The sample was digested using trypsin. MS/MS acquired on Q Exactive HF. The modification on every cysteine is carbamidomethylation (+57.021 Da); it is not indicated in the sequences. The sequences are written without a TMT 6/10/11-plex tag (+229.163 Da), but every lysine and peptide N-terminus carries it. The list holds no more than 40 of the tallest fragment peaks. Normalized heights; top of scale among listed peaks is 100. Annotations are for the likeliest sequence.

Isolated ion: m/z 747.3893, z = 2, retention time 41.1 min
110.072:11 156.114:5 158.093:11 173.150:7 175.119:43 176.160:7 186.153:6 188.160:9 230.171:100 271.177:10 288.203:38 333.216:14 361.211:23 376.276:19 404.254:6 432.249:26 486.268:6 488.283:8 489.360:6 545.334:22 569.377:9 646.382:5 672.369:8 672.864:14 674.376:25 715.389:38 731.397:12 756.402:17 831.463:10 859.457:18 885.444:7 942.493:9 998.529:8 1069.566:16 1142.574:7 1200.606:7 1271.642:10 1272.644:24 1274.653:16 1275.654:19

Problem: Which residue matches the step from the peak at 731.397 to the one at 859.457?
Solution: A residue mass of 128.059, that of glutamine (Q), matches the observed gap of 128.060.

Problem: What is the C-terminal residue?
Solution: Arginine, R.

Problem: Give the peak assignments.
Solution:
y1 +R 175.119
y2 +L 288.203
y4 +AE 488.283
b1 +M 361.211
b2 +A 432.249
b3 +L 545.334
b4 +E 674.376
b5 +G 731.397
b6 +Q 859.457
y1-NH3 158.093
y2-NH3 271.177
y7-CH4SO 756.402
y8-CH4SO 885.444
y9-CH4SO 998.529
y10-CH4SO 1069.566
b7-CH4SO 942.493
b9-CH4SO 1142.574
a1 333.216
a2 404.254
a4 646.382
a6 831.463
precursor-CH4SO^2 715.389
cleaved tag 230.171

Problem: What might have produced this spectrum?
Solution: MALEGQM[Oxidation]AELR
ID confidence: confident